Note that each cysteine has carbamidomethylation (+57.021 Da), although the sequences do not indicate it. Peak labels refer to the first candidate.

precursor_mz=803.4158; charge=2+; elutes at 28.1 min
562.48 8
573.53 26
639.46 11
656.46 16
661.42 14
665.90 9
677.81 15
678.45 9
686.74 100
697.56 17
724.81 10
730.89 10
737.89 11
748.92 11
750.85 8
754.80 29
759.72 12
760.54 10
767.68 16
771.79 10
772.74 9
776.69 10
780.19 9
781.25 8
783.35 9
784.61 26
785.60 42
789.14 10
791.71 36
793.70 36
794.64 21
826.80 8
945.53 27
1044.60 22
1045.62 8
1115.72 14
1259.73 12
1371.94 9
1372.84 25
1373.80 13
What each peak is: 562.48 = y6 | 661.42 = y7 +V | 573.53 = y11^2+ | 1371.94 = y13 +PE | 686.74 = y13^2+ | 945.53 = b8 | 1044.60 = b9 +V | 1115.72 = b10 +A | 1259.73 = b12 +SG | 1372.84 = b13 +I | 750.85 = y14-H2O^2+ | 1045.62 = b9 isotope | 1373.80 = b13 isotope
Top hit: SFPEVRNDVASGISK [confident]
Cleavages seen: 7 of 14
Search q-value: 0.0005
Protein's organism: Bacillus subtilis
Observed mass: 1604.817 Da
Peptide ends: one end was not made by the enzyme
Residues whose order the peaks leave open: S1-F2, P3-E4, V5-D8, S11-G12, S14-K15

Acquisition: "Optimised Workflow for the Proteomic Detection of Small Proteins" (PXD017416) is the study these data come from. The sample comes from Bacillus subtilis subsp. subtilis str. 168. Experimental condition: strain: 168 trp+; material: cells (intracellular proteins); extract: Lys-C digest; method: LTQ Orbitrap Elite, CID. The technique used to fragment the peptides was CID. MS2 resolution: low (0.5 m/z tolerance).